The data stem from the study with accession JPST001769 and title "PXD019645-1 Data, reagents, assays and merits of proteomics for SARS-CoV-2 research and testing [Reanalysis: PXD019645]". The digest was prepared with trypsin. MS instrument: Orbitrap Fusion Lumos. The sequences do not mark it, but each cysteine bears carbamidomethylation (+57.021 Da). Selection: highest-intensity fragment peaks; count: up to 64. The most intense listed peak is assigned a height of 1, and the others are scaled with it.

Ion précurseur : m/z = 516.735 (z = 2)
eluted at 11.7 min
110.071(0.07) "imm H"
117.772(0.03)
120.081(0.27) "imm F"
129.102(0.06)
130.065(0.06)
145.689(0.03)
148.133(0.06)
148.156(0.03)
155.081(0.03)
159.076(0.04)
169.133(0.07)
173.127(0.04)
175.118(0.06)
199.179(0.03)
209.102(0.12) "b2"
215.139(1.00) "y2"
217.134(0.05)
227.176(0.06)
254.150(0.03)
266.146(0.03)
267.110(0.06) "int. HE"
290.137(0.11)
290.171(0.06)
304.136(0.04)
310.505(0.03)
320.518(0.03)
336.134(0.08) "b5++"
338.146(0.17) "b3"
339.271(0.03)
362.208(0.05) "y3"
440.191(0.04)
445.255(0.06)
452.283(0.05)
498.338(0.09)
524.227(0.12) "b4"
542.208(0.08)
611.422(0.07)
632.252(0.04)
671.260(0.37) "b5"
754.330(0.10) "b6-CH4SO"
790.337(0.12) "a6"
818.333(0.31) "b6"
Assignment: AHEWM(ox)FPV
Conf.: very strong, 99%
Modified residues: oxidation on M5 | Formula: C49H65N11O12S | Intensity explained: 66% | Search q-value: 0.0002 | Observed mass: 1031.455 Da | Order not fixed by the main ion series: A1-H2, P7-V8